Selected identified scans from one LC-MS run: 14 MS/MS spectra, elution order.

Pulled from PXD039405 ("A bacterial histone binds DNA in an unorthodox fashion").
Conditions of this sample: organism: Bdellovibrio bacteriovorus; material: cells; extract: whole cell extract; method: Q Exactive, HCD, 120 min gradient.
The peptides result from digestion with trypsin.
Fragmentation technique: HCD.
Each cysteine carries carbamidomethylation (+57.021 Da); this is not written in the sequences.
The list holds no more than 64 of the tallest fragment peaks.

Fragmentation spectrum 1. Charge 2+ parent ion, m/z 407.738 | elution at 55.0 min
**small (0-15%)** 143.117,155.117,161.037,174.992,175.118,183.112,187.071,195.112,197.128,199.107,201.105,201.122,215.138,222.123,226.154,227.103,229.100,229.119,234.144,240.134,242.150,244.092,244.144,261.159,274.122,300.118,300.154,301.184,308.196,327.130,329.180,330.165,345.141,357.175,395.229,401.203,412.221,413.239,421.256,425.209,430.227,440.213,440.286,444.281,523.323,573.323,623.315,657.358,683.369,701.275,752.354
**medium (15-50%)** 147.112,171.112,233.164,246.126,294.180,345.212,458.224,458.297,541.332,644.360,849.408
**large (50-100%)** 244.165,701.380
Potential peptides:
* LGADITPK (firm, 99%)
Monoisotopic mass: 813.4596 Da | Cleavages seen: 7 of 7 | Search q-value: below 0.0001 | Taxon: Bdellovibrio bacteriovorus | Order taken from the database: none
Peak annotations: [(143.117, "a2+"), (147.112, "y1+"), (171.112, "b2+"), (187.071, "internal-AD"), (197.128, "internal-IT-H2O"), (199.107, "internal-TP"), (201.122, "internal-DI-CO"), (215.138, "internal-IT"), (226.154, "y2-H2O+"), (229.119, "internal-DI"), (242.150, "b3+"), (244.092, "internal-GAD"), (244.165, "y2+"), (300.154, "internal-ADI"), (329.180, "a4+"), (330.165, "internal-DIT"), (345.212, "y3+"), (357.175, "b4+"), (401.203, "internal-ADIT"), (440.286, "y4-H2O+"), (458.297, "y4+"), (573.323, "y5+"), (644.360, "y6+"), (683.369, "y7-H2O+"), (701.380, "y7+")]

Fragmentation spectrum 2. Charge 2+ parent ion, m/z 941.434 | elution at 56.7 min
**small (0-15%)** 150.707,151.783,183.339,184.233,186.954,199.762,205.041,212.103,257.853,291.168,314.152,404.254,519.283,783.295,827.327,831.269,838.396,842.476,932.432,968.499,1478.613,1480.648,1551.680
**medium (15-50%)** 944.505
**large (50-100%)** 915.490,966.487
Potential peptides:
* ATGTAGFNEDRAGDDLGSK (good, 90%)
Monoisotopic mass: 1880.8500 Da | Cleavages seen: 5 of 18 | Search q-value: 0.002 | Taxon: Bdellovibrio bacteriovorus | Order taken from the database: A1-T4, G6-D14, G17-K19
Peak annotations: [(212.103, "b3-H2O+"), (291.168, "y3+"), (404.254, "y4+"), (519.283, "y5+"), (932.432, "precursor-H2O++"), (1478.613, "b15+"), (1480.648, "y14+"), (1551.680, "y15+")]

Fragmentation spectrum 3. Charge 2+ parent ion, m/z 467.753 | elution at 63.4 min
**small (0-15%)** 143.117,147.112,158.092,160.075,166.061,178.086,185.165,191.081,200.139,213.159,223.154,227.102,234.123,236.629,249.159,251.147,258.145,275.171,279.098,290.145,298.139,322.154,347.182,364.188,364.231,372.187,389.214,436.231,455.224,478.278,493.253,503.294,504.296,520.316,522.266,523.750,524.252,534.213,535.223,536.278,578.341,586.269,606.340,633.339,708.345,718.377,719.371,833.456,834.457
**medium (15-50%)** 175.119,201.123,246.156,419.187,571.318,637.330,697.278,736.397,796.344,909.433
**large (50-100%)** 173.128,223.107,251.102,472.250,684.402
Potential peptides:
* SYIVPEAR (firm, 98%)
Monoisotopic mass: 933.4920 Da | Cleavages seen: 5 of 7 | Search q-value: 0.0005 | Taxon: Bdellovibrio bacteriovorus | Order taken from the database: S1-Y2, P5-E6
Peak annotations: [(158.092, "y1-NH3+"), (175.119, "y1+"), (185.165, "internal-IV-CO"), (213.159, "internal-IV"), (223.107, "a2+"), (227.102, "internal-PE"), (236.629, "y4++"), (246.156, "y2+"), (251.102, "b2+"), (298.139, "internal-PEA"), (364.188, "b3+"), (455.224, "y4-NH3+"), (472.250, "y4+"), (571.318, "y5+"), (684.402, "y6+")]
Further peaks fit a co-eluting peptide: GANIHIVYDEDR/3 at m/z 467.90, with y2+ 290.145, y3+ 419.187, b5+ 493.253, y4+ 534.213, y5+ 697.278, y6+ 796.344, y7+ 909.433

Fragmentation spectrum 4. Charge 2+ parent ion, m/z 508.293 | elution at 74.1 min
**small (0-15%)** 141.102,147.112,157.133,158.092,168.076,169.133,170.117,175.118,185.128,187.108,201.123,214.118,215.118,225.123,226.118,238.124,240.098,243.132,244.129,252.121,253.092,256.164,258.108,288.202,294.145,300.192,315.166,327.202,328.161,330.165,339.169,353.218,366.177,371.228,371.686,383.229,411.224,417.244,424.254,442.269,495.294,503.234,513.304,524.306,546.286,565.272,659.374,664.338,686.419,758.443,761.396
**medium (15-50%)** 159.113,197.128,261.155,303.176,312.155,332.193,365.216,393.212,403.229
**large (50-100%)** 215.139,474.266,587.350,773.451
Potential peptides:
* EISVLAAANK (firm, 99%)
Monoisotopic mass: 1014.5710 Da | Cleavages seen: 8 of 9 | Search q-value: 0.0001 | Taxon: Bdellovibrio bacteriovorus | Order taken from the database: E1-I2
Peak annotations: [(147.112, "y1+"), (157.133, "internal-LA-CO"), (159.113, "internal-SV-CO"), (185.128, "internal-LA"), (187.108, "internal-SV"), (201.123, "internal-IS"), (214.118, "internal-AAA"), (215.139, "a2+"), (225.123, "b2-H2O+"), (243.132, "b2+"), (244.129, "y2-NH3+"), (256.164, "internal-LAA"), (261.155, "y2+"), (300.192, "internal-ISV"), (312.155, "b3-H2O+"), (315.166, "y3-NH3+"), (327.202, "internal-LAAA"), (328.161, "internal-AAAN"), (330.165, "b3+"), (332.193, "y3+"), (371.228, "internal-SVLA"), (403.229, "y4+"), (411.224, "b4-H2O+"), (474.266, "y5+"), (524.306, "b5-H2O+"), (587.350, "y6+"), (686.419, "y7+"), (773.451, "y8+")]

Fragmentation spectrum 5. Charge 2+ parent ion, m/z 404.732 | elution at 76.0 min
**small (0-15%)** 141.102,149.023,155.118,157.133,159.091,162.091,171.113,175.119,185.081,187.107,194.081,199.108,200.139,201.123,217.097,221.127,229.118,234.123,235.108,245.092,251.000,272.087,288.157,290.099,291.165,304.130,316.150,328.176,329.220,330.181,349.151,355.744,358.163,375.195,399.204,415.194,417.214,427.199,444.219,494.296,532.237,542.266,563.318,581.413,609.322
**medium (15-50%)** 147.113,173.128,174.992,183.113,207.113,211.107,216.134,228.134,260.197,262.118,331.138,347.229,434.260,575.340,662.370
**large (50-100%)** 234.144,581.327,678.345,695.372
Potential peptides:
* LNFSISK (firm, 99%)
Monoisotopic mass: 807.4491 Da | Cleavages seen: 6 of 6 | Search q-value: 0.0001 | Order taken from the database: none
Peak annotations: [(147.113, "y1+"), (173.128, "internal-SI-CO"), (183.113, "internal-SI-H2O"), (200.139, "a2+"), (201.123, "internal-SI"), (207.113, "internal-FS-CO"), (211.107, "b2-NH3+"), (216.134, "y2-H2O+"), (217.097, "internal-FS-H2O"), (228.134, "b2+"), (234.123, "internal-NF-CO"), (234.144, "y2+"), (235.108, "internal-FS"), (262.118, "internal-NF"), (288.157, "internal-SIS"), (291.165, "y5++"), (329.220, "y3-H2O+"), (331.138, "internal-NFS-H2O"), (347.229, "y3+"), (349.151, "internal-NFS"), (434.260, "y4+"), (444.219, "b4-H2O+"), (563.318, "y5-H2O+"), (581.327, "y5+"), (678.345, "y6-NH3+"), (695.372, "y6+")]

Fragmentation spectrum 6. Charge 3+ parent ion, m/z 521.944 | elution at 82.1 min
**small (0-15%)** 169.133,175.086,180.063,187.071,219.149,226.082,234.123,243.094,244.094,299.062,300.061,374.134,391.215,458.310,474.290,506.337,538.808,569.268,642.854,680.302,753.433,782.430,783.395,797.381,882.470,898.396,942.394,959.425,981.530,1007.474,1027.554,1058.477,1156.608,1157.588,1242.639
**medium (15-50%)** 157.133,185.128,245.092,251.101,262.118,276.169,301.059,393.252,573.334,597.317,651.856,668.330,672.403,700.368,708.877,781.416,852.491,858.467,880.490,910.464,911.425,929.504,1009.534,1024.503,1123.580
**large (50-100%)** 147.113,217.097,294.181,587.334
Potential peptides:
* FNEPERGEVIVFK (firm, 99%)
Monoisotopic mass: 1562.8093 Da | Cleavages seen: 10 of 12 | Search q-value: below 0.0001 | Taxon: Bdellovibrio bacteriovorus | Order taken from the database: R6-E8
Peak annotations: [(147.113, "y1+"), (187.071, "internal-GE"), (226.082, "internal-NE-H2O"), (234.123, "a2+"), (244.094, "internal-NE"), (245.092, "b2-NH3+"), (262.118, "b2+"), (276.169, "y2-H2O+"), (294.181, "y2+"), (374.134, "b3-NH3+"), (393.252, "y3+"), (474.290, "y8++"), (506.337, "y4+"), (538.808, "y9++"), (569.268, "internal-PERGE"), (587.334, "y10++"), (642.854, "y11-H2O++"), (651.856, "y11++"), (700.368, "y12-NH3++"), (708.877, "y12++"), (942.394, "b8-NH3+"), (959.425, "b8+")]

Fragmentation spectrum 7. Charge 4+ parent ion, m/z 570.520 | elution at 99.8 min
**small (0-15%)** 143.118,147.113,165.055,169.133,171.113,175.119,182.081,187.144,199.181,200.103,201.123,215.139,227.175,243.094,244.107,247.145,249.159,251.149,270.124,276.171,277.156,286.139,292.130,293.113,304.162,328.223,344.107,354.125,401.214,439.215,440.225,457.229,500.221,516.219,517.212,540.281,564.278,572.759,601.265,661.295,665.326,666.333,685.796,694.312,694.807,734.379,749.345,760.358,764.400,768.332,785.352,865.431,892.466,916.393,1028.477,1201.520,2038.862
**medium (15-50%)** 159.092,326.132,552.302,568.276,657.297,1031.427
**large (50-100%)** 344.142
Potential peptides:
* KFEYPVQWGIDMQSEHER (firm, 99%)
Monoisotopic mass: 2278.0477 Da | Cleavages seen: 13 of 17 | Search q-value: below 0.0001 | Taxon: Bdellovibrio bacteriovorus | Order taken from the database: K1-F2, E3-Y4, S14-H16
Peak annotations: [(159.092, "imm(W)"), (175.119, "y1+"), (276.171, "b2+"), (286.139, "internal-GID"), (304.162, "y2+"), (516.219, "y8++"), (540.281, "a4+"), (568.276, "b4+"), (572.759, "y9++"), (601.265, "y10++"), (657.297, "y5+"), (665.326, "b5+"), (685.796, "y11-NH3++"), (694.312, "y11++"), (694.807, "y11++ iso1"), (749.345, "y12-H2O++"), (760.358, "precursor+++"), (764.400, "b6+"), (768.332, "y6-NH3+"), (785.352, "y6+"), (892.466, "b7+"), (916.393, "y7+"), (1031.427, "y8+"), (1201.520, "y10+")]

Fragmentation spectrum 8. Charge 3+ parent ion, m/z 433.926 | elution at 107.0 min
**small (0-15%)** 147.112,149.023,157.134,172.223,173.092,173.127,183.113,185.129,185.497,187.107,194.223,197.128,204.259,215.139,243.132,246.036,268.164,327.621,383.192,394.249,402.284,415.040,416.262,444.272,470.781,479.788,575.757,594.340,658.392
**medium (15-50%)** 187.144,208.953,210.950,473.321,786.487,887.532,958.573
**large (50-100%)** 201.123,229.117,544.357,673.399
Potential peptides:
* IDIATLEAAVRK (firm, 99%)
Monoisotopic mass: 1298.7558 Da | Cleavages seen: 9 of 11 | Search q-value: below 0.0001 | Taxon: Bdellovibrio bacteriovorus | Order taken from the database: I1-D2, V10-R11
Peak annotations: [(147.112, "y1+"), (157.134, "internal-IA-CO"), (173.092, "internal-AT"), (185.129, "internal-IA"), (187.144, "internal-TL-CO"), (197.128, "internal-TL-H2O"), (201.123, "a2+"), (215.139, "internal-TL"), (229.117, "b2+"), (243.132, "internal-LE"), (402.284, "y3+"), (444.272, "y8++"), (470.781, "y9-H2O++"), (473.321, "y4+"), (479.788, "y9++"), (544.357, "y5+"), (673.399, "y6+"), (786.487, "y7+"), (887.532, "y8+"), (958.573, "y9+")]

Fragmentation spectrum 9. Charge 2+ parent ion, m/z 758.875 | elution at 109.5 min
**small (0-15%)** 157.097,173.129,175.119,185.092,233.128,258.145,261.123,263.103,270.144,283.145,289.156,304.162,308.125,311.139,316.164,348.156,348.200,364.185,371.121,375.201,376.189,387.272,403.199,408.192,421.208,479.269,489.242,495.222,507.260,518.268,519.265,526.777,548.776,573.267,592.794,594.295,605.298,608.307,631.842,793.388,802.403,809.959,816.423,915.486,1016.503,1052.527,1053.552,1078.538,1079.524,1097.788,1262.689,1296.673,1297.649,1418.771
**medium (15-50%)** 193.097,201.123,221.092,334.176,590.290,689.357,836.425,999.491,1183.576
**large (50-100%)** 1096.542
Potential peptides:
* GYLSPYFVTNAER (firm, 99%)
Monoisotopic mass: 1515.7358 Da | Cleavages seen: 11 of 12 | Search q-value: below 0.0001 | Taxon: Bdellovibrio bacteriovorus | Order taken from the database: G1-Y2
Peak annotations: [(157.097, "internal-SP-CO"), (173.129, "internal-LS-CO"), (175.119, "y1+"), (185.092, "internal-SP"), (193.097, "a2+"), (201.123, "internal-LS"), (221.092, "b2+"), (233.128, "internal-PY-CO"), (261.123, "internal-PY"), (283.145, "internal-YF-CO"), (304.162, "y2+"), (311.139, "internal-YF"), (316.164, "b3-H2O+"), (334.176, "b3+"), (348.156, "internal-SPY"), (364.185, "internal-YLS"), (375.201, "y3+"), (403.199, "b4-H2O+"), (408.192, "internal-PYF"), (421.208, "b4+"), (489.242, "y4+"), (495.222, "internal-SPYF"), (507.260, "internal-PYFV"), (518.268, "b5+"), (548.776, "y9++"), (573.267, "y5-NH3+"), (590.290, "y5+"), (608.307, "internal-PYFVT"), (689.357, "y6+"), (836.425, "y7+"), (999.491, "y8+"), (1078.538, "y9-H2O+"), (1079.524, "y9-NH3+"), (1096.542, "y9+"), (1183.576, "y10+"), (1296.673, "y11+")]

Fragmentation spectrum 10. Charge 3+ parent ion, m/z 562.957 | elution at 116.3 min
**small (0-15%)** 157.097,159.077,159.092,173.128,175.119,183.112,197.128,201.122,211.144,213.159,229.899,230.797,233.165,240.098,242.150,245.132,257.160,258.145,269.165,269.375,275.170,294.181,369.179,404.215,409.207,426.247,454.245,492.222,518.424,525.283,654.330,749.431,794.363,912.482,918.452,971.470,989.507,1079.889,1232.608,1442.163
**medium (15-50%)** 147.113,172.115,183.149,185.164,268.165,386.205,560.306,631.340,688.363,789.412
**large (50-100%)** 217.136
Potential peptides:
* MIPLGWAETGAGVEQK (firm, 99%)
Monoisotopic mass: 1685.8447 Da | Cleavages seen: 9 of 15 | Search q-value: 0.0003 | Taxon: Bdellovibrio bacteriovorus | Order taken from the database: M1-I2, P3-A7, G12-V13
Peak annotations: [(147.113, "y1+"), (157.097, "internal-GV"), (159.077, "internal-TG"), (159.092, "imm(W)"), (183.149, "internal-IP-CO"), (211.144, "internal-IP"), (217.136, "a2+"), (245.132, "b2+"), (257.160, "y2-H2O+"), (258.145, "y2-NH3+"), (268.165, "internal-PLG"), (275.170, "y2+"), (386.205, "y3-H2O+"), (404.215, "y3+"), (454.245, "internal-PLGW"), (525.283, "internal-PLGWA"), (560.306, "y5+"), (631.340, "y6+"), (688.363, "y7+"), (789.412, "y8+"), (918.452, "y9+"), (971.470, "y10-H2O+")]

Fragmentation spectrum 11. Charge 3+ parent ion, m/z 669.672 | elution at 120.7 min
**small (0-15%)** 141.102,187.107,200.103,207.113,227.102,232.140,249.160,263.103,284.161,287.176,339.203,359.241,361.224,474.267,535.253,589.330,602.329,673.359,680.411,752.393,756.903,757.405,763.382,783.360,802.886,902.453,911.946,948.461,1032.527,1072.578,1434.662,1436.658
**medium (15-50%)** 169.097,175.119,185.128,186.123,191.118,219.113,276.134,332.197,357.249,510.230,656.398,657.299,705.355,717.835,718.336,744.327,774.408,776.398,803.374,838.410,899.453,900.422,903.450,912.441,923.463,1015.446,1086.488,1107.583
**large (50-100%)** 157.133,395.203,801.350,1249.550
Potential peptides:
* IYTGLDLEAQETAQDALR (good, 90%)
Monoisotopic mass: 2005.9956 Da | Cleavages seen: 7 of 17 | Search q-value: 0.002 | Taxon: Bdellovibrio bacteriovorus | Order taken from the database: I1-Q10, A16-L17
Peak annotations: [(175.119, "y1+"), (249.160, "a2+"), (359.241, "y3+"), (474.267, "y4+"), (602.329, "y5+"), (673.359, "y6+"), (774.408, "y7+"), (903.450, "y8+")]

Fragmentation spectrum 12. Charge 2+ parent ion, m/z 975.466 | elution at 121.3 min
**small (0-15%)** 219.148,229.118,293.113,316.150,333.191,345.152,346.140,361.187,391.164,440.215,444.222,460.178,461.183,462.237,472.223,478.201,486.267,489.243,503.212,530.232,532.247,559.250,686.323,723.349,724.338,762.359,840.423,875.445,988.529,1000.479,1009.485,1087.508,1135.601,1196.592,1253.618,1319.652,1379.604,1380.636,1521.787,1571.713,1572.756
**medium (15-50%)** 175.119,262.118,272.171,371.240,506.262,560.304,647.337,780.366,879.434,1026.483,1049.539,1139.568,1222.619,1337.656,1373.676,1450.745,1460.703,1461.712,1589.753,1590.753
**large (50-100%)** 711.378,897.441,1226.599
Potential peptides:
* GGFVESFSLEGEPQDVPR (firm, 99%)
Monoisotopic mass: 1948.9167 Da | Cleavages seen: 14 of 17 | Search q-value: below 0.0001 | Taxon: Bdellovibrio bacteriovorus | Order taken from the database: G1-F3, P13-Q14
Peak annotations: [(175.119, "y1+"), (229.118, "internal-VE"), (262.118, "b3+"), (272.171, "y2+"), (316.150, "internal-VES"), (333.191, "a4+"), (361.187, "b4+"), (371.240, "y3+"), (440.215, "internal-PQDV"), (472.223, "b5-H2O+"), (486.267, "y4+"), (559.250, "b6-H2O+"), (711.378, "y6+"), (840.423, "y7+"), (879.434, "y8-H2O+"), (897.441, "y8+"), (1026.483, "y9+"), (1139.568, "y10+"), (1226.599, "y11+"), (1373.676, "y12+"), (1460.703, "y13+"), (1461.712, "y13+ iso1"), (1589.753, "y14+"), (1590.753, "y14+ iso1")]

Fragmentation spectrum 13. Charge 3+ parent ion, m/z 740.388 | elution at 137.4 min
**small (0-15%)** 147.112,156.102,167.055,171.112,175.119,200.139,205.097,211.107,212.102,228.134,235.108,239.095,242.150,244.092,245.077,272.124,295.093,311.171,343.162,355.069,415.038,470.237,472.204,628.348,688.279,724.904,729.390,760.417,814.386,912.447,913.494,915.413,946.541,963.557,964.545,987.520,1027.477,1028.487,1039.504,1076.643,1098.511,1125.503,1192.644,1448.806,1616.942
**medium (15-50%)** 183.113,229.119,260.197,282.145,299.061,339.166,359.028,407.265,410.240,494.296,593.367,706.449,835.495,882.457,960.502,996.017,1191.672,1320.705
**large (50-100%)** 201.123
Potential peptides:
* EVAGVDEAKEDLQEIVSFLK (firm, 99%)
Monoisotopic mass: 2218.1369 Da | Cleavages seen: 16 of 19 | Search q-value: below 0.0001 | Taxon: Bdellovibrio bacteriovorus | Order taken from the database: E1-V2, G4-V5, D6-E7
Peak annotations: [(147.112, "y1+"), (171.112, "internal-VA"), (200.139, "internal-AK"), (201.123, "a2+"), (211.107, "b2-H2O+"), (228.134, "internal-VAG"), (229.119, "b2+"), (235.108, "internal-SF"), (242.150, "internal-LQ"), (245.077, "internal-DE"), (260.197, "y2+"), (272.124, "internal-GVD"), (282.145, "b3-H2O+"), (339.166, "b4-H2O+"), (343.162, "internal-AGVD"), (407.265, "y3+"), (494.296, "y4+"), (593.367, "y5+"), (706.449, "y6+"), (724.904, "y12++"), (760.417, "y13++"), (835.495, "y7+"), (882.457, "y15++"), (946.541, "y8-NH3+"), (960.502, "y17++"), (963.557, "y8+"), (987.520, "y18-NH3++"), (996.017, "y18++"), (1028.487, "b10+"), (1076.643, "y9+"), (1125.503, "b11-H2O+"), (1191.672, "y10+"), (1320.705, "y11+"), (1448.806, "y12+")]

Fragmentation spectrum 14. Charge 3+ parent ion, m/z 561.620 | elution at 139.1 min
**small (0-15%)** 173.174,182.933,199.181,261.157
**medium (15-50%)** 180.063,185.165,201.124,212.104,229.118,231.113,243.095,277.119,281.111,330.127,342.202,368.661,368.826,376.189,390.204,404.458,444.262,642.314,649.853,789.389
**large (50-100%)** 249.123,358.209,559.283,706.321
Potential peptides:
* EFVLLDLFM[Oxidation]SNPNK (good, 90%)
Monoisotopic mass: 1681.8385 Da | Cleavages seen: 6 of 13 | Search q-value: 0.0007 | Order taken from the database: E1-F2, L4-F8, S10-N11, N13-K14
Peak annotations: [(201.124, "internal-LD-CO"), (212.104, "internal-NP"), (229.118, "internal-LD"), (249.123, "a2+"), (261.157, "y2+"), (277.119, "b2+"), (342.202, "internal-LLD"), (358.209, "y3+"), (376.189, "b3+"), (559.283, "y5+"), (706.321, "y6+"), (789.389, "y7-CH4SO+")]